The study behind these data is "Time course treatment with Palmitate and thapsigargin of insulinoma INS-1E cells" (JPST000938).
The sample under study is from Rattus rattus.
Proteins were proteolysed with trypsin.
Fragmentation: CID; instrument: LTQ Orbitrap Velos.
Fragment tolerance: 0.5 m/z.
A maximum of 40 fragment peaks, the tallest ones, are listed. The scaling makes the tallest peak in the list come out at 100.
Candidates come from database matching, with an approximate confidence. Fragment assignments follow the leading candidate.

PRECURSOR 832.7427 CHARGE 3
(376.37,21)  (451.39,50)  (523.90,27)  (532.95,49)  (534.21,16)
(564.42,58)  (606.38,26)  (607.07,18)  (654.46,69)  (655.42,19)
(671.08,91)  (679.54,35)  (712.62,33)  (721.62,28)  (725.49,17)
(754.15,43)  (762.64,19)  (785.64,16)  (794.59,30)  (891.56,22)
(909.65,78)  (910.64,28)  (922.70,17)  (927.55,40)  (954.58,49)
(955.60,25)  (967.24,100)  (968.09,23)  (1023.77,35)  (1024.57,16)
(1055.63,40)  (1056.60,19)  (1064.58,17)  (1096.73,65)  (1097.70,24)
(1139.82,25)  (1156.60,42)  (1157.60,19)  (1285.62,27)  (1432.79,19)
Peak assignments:
451.39: y1+
564.42: y2+
679.54: y3+
794.59: y4+
954.58: y5+
1055.63: y6+
1156.60: y7+
1285.62: y8+
1432.79: y9+
785.64: y10++
376.37: b1+
654.46: b3+
725.49: b4+
927.55: b6+
1064.58: b7+
532.95: b7++
606.38: b8++
671.08: b9++
721.62: b10++
909.65: b13++
967.24: b14++
1023.77: b15++
712.62: b10-H2O++
523.90: b7-H2O++ or y10+++
655.42: b3+ M+1
955.60: y5+ M+1
1056.60: y6+ M+1
1157.60: y7+ M+1
Suggested sequence: [iTRAQ8plex]-AYDATTHFETTC[Carbamidomethyl]DDIK[iTRAQ8plex] (prob. 99%)
Mods: an iTRAQ 8-plex tag on the N-terminus, carbamidomethylation on C12 and an iTRAQ 8-plex tag on K16
Chemical formula: C94[13C]14H166N26[15N]2O37S
Monoisotopic mass: 2495.2100 Da
Precursor mass error: -1.5 ppm
Bonds covered: 13 of 15
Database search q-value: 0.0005
From protein: Rab GDP dissociation inhibitor beta (Gdi2, P50399)
Protein positions: 403-418
Precursor neutral mass: 2495.206 Da